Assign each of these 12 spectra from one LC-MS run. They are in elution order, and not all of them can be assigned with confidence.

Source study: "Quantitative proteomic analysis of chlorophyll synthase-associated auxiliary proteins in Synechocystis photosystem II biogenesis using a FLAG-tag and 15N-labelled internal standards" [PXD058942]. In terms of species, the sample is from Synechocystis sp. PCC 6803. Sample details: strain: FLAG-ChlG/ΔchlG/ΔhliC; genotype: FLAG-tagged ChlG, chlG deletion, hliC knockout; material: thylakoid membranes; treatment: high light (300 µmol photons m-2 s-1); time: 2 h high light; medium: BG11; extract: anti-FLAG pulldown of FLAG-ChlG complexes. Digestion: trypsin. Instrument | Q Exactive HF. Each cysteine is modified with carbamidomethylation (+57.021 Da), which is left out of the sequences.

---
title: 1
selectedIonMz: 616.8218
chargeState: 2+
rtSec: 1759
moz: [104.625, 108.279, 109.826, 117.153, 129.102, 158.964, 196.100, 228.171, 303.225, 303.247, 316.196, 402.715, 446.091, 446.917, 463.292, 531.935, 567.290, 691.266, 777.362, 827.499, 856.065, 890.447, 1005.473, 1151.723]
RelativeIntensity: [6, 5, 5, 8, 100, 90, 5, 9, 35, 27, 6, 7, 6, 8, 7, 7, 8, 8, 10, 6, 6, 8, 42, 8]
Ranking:
1) VKDLSDEDALK | high
Elemental formula: C52H89N13O21
Precursor neutral mass: 1231.629 Da
Annotation: y7 (777.362), y8 (890.447), y9 (1005.473), y10^2+ (567.290), b2 (228.171), y1-H2O (129.102)

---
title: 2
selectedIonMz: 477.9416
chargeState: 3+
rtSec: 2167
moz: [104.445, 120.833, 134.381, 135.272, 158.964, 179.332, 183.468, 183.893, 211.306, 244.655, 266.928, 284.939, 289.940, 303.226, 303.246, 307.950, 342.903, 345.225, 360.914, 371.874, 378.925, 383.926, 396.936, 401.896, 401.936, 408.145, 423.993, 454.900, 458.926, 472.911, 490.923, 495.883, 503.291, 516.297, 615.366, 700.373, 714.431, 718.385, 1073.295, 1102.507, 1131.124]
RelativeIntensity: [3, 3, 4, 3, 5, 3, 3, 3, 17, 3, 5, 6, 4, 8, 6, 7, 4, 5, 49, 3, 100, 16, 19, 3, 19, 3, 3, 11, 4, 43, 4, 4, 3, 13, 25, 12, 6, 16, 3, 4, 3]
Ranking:
1) M(+15.99)RVLVVGGTGTLGR | high
Elemental formula: C60H110N20O18S
Precursor neutral mass: 1430.803 Da
Annotation: y3 (345.225), y5 (503.291), y8 (718.385), b4 (516.297), b5 (615.366), b6 (714.431), y8-H2O (700.373)

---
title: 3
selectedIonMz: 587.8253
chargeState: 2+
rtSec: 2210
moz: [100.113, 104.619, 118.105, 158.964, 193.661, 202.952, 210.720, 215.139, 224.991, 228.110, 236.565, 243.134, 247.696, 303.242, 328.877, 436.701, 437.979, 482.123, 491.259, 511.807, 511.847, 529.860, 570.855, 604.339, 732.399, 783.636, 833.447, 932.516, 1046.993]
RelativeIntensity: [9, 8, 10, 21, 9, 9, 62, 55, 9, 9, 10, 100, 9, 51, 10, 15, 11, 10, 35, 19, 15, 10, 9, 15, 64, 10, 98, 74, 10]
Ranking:
1) IEVTGAIASGTR | high
Elemental formula: C49H87N15O18
Precursor neutral mass: 1173.636 Da
Annotation: y5 (491.259), y6 (604.339), y8 (732.399), y9 (833.447), y10 (932.516), b2 (243.134), a2 (215.139)

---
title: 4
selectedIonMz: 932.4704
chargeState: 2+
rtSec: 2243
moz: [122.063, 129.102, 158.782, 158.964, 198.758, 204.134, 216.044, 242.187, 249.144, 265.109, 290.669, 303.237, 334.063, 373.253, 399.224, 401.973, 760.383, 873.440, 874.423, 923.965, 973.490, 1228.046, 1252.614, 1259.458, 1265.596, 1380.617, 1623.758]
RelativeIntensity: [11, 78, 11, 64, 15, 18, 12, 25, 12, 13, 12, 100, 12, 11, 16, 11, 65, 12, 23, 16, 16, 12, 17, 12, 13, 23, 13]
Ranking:
1) LKELDYEVNPTQTEGK | high
Elemental formula: C81H130N20O30
Precursor neutral mass: 1862.926 Da
Annotation: y2 (204.134), y7 (760.383), y8 (874.423), y9 (973.490), y11 (1265.596), y12 (1380.617), b2 (242.187), y1-H2O (129.102), b7-H2O (873.440), parent-NH3^2+ (923.965)

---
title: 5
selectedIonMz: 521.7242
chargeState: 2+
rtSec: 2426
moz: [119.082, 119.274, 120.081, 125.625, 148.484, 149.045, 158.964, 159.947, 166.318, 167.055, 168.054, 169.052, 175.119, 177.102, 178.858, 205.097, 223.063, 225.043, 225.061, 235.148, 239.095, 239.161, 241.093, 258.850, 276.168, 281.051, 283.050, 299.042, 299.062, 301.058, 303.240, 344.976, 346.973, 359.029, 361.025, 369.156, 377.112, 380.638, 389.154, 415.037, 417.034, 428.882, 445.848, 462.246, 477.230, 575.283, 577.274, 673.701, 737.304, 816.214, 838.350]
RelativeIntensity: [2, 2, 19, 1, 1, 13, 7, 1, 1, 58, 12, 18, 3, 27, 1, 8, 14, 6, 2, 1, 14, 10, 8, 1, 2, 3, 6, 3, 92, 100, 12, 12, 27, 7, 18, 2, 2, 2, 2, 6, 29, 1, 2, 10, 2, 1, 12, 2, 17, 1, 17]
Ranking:
1) GFTCDWTR | very high
Elemental formula: C45H63N13O14S
Precursor neutral mass: 1041.434 Da
Annotation: y1 (175.119), y2 (276.168), y3 (462.246), y4 (577.274), y5 (737.304), y5^2+ (369.156), y6 (838.350), b2 (205.097), a2 (177.102), imm. F (120.081)

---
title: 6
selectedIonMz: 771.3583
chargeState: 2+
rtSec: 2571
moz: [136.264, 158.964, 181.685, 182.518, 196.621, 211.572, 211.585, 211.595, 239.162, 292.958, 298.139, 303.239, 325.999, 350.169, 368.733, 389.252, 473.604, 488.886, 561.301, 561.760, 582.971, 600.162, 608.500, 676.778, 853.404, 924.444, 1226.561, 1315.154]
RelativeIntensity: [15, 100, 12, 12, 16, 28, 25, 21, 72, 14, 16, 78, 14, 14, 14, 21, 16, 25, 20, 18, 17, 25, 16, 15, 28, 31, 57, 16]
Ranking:
1) DSISNTAEYGDLTR | high
Elemental formula: C63H100N18O27
Precursor neutral mass: 1540.702 Da
Annotation: y3 (389.252), y5 (561.301), y7 (853.404), y8 (924.444), y11 (1226.561), y10-NH3^2+ (561.760), b3-H2O (298.139)

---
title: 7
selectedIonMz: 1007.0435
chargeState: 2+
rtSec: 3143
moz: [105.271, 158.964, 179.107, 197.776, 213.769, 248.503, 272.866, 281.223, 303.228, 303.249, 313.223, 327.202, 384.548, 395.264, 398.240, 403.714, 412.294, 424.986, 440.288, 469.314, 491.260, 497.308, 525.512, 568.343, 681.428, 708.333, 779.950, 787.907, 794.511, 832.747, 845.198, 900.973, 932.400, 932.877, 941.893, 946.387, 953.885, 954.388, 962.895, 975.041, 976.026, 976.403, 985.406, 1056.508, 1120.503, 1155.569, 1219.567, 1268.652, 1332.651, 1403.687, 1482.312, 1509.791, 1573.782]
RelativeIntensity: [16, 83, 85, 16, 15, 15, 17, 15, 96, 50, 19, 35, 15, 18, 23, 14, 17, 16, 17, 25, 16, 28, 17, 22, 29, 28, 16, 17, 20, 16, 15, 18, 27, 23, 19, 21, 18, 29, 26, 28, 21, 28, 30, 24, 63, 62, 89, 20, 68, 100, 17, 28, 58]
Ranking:
1) VLGGIGIAIVSTSHGIM(+15.99)TDR | high
Elemental formula: C86H149N25O28S
Precursor neutral mass: 2012.072 Da
Annotation: y6 (708.333), y10 (1120.503), y11 (1219.567), y12 (1332.651), y13 (1403.687), y15 (1573.782), y18^2+ (900.973), b4 (327.202), b5 (440.288), b6 (497.308), b8 (681.428), b9 (794.511), y10-CH4SO (1056.508), y11-CH4SO (1155.569), y12-CH4SO (1268.652), y15-CH4SO (1509.791), a5 (412.294), a6 (469.314), parent-CH4SO^2+ (975.041)

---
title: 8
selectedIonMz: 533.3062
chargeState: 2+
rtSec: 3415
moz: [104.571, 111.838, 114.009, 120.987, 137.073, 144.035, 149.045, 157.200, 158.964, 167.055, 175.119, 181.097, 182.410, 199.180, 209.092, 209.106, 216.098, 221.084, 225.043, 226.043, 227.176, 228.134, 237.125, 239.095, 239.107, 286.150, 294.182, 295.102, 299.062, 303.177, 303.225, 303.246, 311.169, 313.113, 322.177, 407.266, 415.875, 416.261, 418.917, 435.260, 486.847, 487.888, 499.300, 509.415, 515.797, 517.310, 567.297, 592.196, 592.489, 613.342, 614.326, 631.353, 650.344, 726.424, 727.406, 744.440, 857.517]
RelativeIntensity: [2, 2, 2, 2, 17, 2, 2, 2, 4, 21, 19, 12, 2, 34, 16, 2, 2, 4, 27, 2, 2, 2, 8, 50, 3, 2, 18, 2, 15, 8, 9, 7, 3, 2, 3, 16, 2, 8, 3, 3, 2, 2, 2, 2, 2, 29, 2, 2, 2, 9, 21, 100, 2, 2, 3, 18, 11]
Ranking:
1) (-17.03)-QPLINTLQR | very high
Elemental formula: C47H80N14O14
Precursor neutral mass: 1064.598 Da
Annotation: y1 (175.119), y2 (303.177), y3 (416.261), y4 (517.310), y5 (631.353), y6 (744.440), y7 (857.517), b2 (209.092), b3 (322.177), b4 (435.260), y2-NH3 (286.150), y4-H2O (499.300), y5-H2O (613.342), y5-NH3 (614.326), y6-H2O (726.424), y6-NH3 (727.406), a2 (181.097), a3 (294.182), a4 (407.266), internal LI-CO (199.180), internal NT (216.098), internal LI (227.176), internal IN (228.134)

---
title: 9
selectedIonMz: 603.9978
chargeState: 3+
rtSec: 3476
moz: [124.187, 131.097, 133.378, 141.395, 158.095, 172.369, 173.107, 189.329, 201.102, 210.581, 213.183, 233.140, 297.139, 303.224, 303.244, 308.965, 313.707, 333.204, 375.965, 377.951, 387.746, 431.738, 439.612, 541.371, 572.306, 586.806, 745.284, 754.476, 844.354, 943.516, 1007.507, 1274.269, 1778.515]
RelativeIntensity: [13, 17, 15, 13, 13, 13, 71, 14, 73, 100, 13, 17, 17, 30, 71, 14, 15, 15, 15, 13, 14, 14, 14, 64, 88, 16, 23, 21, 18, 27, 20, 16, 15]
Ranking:
1) NPEM(+15.99)QEVVINVPLAIK | high
Elemental formula: C80H136N20O25S
Precursor neutral mass: 1808.972 Da
Annotation: y5 (541.371), y7 (754.476), b6 (745.284), b7 (844.354)

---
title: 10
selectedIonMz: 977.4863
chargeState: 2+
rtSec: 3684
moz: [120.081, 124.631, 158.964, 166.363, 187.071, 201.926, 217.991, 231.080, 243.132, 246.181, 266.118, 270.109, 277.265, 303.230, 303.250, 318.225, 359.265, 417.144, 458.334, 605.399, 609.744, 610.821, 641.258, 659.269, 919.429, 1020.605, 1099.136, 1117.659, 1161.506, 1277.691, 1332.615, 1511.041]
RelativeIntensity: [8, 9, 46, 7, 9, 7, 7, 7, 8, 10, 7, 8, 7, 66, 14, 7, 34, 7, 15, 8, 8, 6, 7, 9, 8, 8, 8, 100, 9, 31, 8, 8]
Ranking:
1) ELGETM(+15.99)CPGSSALFVLVK | high
Elemental formula: C85H140N20O28S2
Precursor neutral mass: 1952.958 Da
Annotation: y2 (246.181), y3 (359.265), y4 (458.334), y5 (605.399), y10 (1020.605), y11 (1117.659), y12 (1277.691), b2 (243.132), b6-H2O (659.269), internal GE (187.071), imm. F (120.081)

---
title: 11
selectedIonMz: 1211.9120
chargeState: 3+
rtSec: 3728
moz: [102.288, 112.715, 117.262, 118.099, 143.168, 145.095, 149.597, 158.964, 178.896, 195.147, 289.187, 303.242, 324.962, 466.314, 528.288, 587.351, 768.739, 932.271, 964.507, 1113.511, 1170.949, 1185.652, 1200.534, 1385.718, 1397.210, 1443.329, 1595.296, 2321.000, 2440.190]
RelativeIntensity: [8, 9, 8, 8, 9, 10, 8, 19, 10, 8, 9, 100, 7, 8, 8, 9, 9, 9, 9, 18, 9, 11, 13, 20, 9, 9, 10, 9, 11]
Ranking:
1) FDRVNYNGFSGSASGVNTNNFAENELELVQAAAK | low
Precursor neutral mass: 3632.714 Da
Annotation: y3 (289.187), y3^2+ (145.095), y6 (587.351), y11 (1185.652), y13 (1385.718), b9 (1113.511), b10 (1200.534)

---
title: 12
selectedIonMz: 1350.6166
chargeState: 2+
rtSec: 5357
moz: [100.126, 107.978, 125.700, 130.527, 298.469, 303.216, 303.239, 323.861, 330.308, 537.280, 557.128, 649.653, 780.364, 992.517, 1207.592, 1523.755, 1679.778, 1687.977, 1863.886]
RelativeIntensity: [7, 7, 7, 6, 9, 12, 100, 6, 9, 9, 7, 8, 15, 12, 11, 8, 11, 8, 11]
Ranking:
1) DFSDETAAAIDEEVSQLVDQAYQR | high
Elemental formula: C114H174N30O46
Precursor neutral mass: 2699.219 Da
Annotation: y4 (537.280), y6 (780.364), y8 (992.517), y10 (1207.592), y14 (1679.778), y16 (1863.886)